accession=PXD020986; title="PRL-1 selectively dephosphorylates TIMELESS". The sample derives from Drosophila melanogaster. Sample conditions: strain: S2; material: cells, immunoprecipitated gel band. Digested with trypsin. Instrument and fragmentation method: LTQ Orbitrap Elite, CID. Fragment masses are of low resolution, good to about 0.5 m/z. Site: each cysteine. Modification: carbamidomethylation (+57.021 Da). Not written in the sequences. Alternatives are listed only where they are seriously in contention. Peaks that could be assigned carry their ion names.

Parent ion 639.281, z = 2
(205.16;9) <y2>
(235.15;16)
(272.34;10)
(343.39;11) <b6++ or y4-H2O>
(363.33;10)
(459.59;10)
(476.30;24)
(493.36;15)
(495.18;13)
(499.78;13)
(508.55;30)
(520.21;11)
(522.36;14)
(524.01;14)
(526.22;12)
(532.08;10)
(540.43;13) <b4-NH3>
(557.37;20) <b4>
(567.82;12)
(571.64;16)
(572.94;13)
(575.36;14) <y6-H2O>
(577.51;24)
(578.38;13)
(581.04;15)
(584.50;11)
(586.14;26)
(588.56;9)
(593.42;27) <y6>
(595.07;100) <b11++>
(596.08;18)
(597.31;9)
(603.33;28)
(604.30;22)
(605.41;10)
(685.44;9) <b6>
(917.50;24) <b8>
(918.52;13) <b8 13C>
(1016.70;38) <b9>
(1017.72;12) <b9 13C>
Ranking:
- YQQHGATMVGDA (almost certain, 99%)
Calculated monoisotopic mass: 1276.5506 Da
Matched intensity: 40%
Bond coverage: 6 of 11
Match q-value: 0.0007
Protein match: Cyclin-dependent kinase 12 (Cdk12, Q9VP22)
Position in protein: 1146-1157
Organism: Drosophila melanogaster
Measured neutral mass: 1276.547 Da
Order not fixed by the main ion series: Y1-H4, G5-A6, T7-M8